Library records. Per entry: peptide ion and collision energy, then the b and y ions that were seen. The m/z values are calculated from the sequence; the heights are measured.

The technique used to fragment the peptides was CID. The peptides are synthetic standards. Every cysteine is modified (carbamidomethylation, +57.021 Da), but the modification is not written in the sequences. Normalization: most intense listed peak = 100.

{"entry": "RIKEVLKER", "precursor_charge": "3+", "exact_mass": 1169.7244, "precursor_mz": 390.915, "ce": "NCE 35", "Mz": [175.119, 199.647, 216.632, 264.169, 270.192, 273.174, 304.162, 313.703, 322.708, 370.245, 398.287, 432.257, 434.292, 451.277, 498.814, 507.819, 527.330, 545.341, 626.398, 644.409, 739.482, 773.452, 867.577, 901.547, 996.620, 1014.631], "rel": [22, 1, 4, 14, 11, 24, 34, 24, 48, 18, 28, 100, 11, 5, 9, 11, 39, 61, 13, 11, 9, 3, 1, 1, 1, 1], "label": ["y1", "b3++", "y3++", "b4++", "b2", "y4++", "y2", "b5++", "y5++", "b6++", "b3", "y3", "b7++", "y7++", "b8++", "y8++", "b4", "y4", "b5", "y5", "b6", "y6", "b7", "y7", "b8", "y8"]}

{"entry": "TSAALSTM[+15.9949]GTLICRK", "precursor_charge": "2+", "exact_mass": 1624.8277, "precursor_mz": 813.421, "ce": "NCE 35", "Mz": [260.124, 303.214, 331.161, 424.245, 444.245, 463.245, 531.277, 548.286, 576.329, 591.802, 632.325, 648.344, 683.863, 689.413, 719.381, 740.368, 762.897, 779.360, 790.460, 836.382, 847.482, 937.430, 994.517, 1050.514, 1095.565, 1163.598, 1182.597, 1295.681, 1323.628, 1366.718, 1479.729], "rel": [8, 11, 16, 4, 19, 43, 9, 6, 45, 22, 11, 44, 37, 38, 65, 25, 15, 13, 30, 4, 63, 5, 34, 11, 36, 11, 100, 18, 3, 6, 16], "label": ["b3", "y2", "b4", "y7++", "b5", "y3", "b6", "y9++", "y4", "y10++", "b7", "y11++", "y12++", "y5", "y13++", "b14++", "y14++", "b8", "y6", "b9", "y7", "b10", "y8", "b11", "y9", "b12", "y10", "y11", "b13", "y12", "b14"]}

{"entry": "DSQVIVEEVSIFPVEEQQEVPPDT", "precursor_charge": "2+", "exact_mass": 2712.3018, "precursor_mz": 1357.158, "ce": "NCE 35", "Mz": [429.198, 430.193, 528.266, 543.277, 642.346, 657.309, 771.388, 785.368, 900.431, 913.426, 999.499, 1042.469, 1086.531, 1171.511, 1199.615, 1346.684, 1367.633], "rel": [36, 12, 2, 5, 6, 1, 5, 2, 14, 2, 100, 3, 32, 5, 53, 3, 3], "label": ["y4", "b4", "y5", "b5", "b6", "y6", "b7", "y7", "b8", "y8", "b9", "y9", "b10", "y10", "b11", "b12", "y12"]}

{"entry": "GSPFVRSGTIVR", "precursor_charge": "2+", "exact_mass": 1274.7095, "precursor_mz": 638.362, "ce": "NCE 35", "Mz": [242.114, 274.187, 366.195, 387.271, 389.182, 394.706, 394.741, 444.275, 445.230, 488.250, 488.319, 501.772, 517.809, 545.341, 551.306, 566.335, 609.851, 632.373, 644.352, 731.383, 788.405, 788.474, 887.542, 889.453, 1002.537, 1034.611, 1101.605, 1131.663], "rel": [2, 5, 1, 4, 7, 3, 3, 8, 1, 12, 12, 3, 6, 25, 6, 42, 13, 46, 12, 7, 13, 13, 3, 9, 31, 1, 100, 1], "label": ["b3", "y2", "b7++", "y3", "b4", "b8++", "y7++", "y8++", "b9++", "b5", "y4", "b10++", "y9++", "y5", "b11++", "y10++", "y11++", "y6", "b6", "b7", "b8", "y7", "y8", "b9", "b10", "y9", "b11", "y10"]}

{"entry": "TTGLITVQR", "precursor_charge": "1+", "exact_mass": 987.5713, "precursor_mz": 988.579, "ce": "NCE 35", "Mz": [303.178, 373.208, 402.246, 486.292, 503.294, 587.340, 616.378, 686.408, 729.462, 786.483, 814.467, 887.531], "rel": [16, 25, 27, 100, 27, 26, 23, 28, 31, 89, 10, 36], "label": ["y2", "b4", "y3", "b5", "y4", "b6", "y5", "b7", "y6", "y7", "b8", "y8"]}